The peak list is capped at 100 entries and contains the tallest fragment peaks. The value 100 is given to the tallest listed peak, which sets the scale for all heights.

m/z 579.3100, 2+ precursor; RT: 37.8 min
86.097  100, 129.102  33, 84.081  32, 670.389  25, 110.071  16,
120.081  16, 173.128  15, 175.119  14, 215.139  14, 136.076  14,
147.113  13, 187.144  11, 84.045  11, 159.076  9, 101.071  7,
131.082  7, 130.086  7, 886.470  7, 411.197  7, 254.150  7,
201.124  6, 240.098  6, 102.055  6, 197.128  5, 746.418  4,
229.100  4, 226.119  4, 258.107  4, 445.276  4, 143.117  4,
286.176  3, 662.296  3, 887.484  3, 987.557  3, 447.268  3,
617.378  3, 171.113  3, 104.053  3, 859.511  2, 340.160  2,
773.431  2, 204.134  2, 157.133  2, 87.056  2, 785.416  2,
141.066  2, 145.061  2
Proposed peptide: ASLTDPQNALK 99%
Modified residues: none; Calculated monoisotopic mass: 1156.6088 Da; Bonds covered: 6 of 10; Residues the ladder does not order: A1-S2, P6-Q7, N8-L10
Peak identities: Imm-Q-NH3 = 84.05, Imm-K-NH3 = 84.08, Imm-L/I = 86.10, Imm-N = 87.06, Imm-Q = 101.07, y1-H2O = 129.10, y1-NH3 = 130.09, a2 = 131.08, b2-H2O = 141.07, y1 = 147.11, b2 = 159.08, int. SL-CO = 173.13, int. LT-CO = 187.14, int. LT-H2O = 197.13, int. SL = 201.12, int. LT = 215.14, int. PQ = 226.12, b3-H2O = 254.15, int. PQN = 340.16, int. PQNA = 411.20, y4 = 445.28, y6 = 670.39, y7 = 785.42, y8 = 886.47

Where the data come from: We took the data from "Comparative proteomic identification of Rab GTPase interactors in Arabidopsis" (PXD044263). The sample was prepared from Arabidopsis thaliana. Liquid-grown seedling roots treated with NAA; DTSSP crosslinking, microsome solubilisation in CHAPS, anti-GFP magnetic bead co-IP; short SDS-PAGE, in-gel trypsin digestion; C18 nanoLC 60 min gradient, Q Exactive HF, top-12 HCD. The protease used was trypsin.